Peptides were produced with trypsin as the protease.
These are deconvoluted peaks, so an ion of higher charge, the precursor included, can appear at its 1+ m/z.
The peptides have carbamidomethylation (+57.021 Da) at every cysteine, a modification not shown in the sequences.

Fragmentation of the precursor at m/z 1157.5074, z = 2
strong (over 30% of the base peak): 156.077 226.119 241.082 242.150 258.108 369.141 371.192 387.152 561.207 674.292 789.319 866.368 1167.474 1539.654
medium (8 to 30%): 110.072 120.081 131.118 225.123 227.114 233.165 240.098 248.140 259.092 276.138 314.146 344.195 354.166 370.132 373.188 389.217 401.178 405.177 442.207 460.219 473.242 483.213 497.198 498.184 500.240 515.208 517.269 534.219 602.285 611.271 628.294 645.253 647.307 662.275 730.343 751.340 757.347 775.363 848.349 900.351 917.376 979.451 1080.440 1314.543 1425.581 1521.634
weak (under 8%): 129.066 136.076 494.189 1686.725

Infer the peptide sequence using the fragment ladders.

The precursor appears at m/z 1157.5074 with charge 2+; its neutral mass is 2313.000 Da.

y series (read from the C-terminus; start 19.018, water plus a proton):
y1 156.077: +137.059 = H
y2 227.114: +71.037 = A
y3 314.146: +87.032 = S
y4 401.178: +87.032 = S
y5 561.207: +160.029 = C(+57.02)
y6 674.292: +113.085 = L/I
y7 789.319: +115.027 = D
y8 917.376: +128.057 = Q
y9 1080.440: +163.064 = Y
y10 1167.474: +87.034 = S
y11 1314.543: +147.069 = F
y13 1539.654: +225.111 = a gap that may be P + Q (this step gives no order)
y14 1686.725: +147.071 = F
The whole peptide (MH+) lies 627.28 above the last y ion, matching a gap (residues unknown)

The b ions, taken from the N-terminus, build up from a proton (1.007):
b2 242.150: +241.143 = a gap that may be L/I + Q (this step gives no order)
b3 371.192: +129.042 = E
b4 500.240: +129.048 = E
b5 628.294: +128.054 = Q
b6 775.363: +147.069 = F

Result: [gap 241.143]EEQF[gap 225.111]FSYQDLCSSAH, incomplete where a mass is shown. Any L could be I.

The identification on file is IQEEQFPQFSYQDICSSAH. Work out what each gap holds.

IQ weighs 241.143, for the gap of 241.143.
PQ weighs 225.111, for the gap of 225.111.
Its calculated mass is 2313.001 Da, and the precursor gives 2313.000.

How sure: 0.99
Ion assignments:
mz,ion
156.08,y_1
227.11,y_2
314.15,y_3
401.18,y_4
561.21,y_5
674.29,y_6
789.32,y_7
917.38,y_8
1080.44,y_9
1167.47,y_10
1314.54,y_11
1539.65,y_13
1686.73,y_14
242.15,b_2
371.19,b_3
500.24,b_4
628.29,b_5
775.36,b_6
900.35,y_8-17
1425.58,y_12-17
1521.63,y_13-18
225.12,b_2-17
354.17,b_3-17
483.21,b_4-17
611.27,b_5-17
757.35,b_6-18
226.12,int. PQ
240.10,int. QE-18
241.08,int. EE-18
258.11,int. QE
259.09,int. EE
369.14,int. QEE-18
373.19,int. QFP
387.15,int. QEE
405.18,int. EQF
460.22,int. PQFS
494.19,int. SYQD
515.21,int. QEEQ
534.22,int. EEQF
751.34,int. PQFSYQ
110.07,H immonium
120.08,F immonium
136.08,Y immonium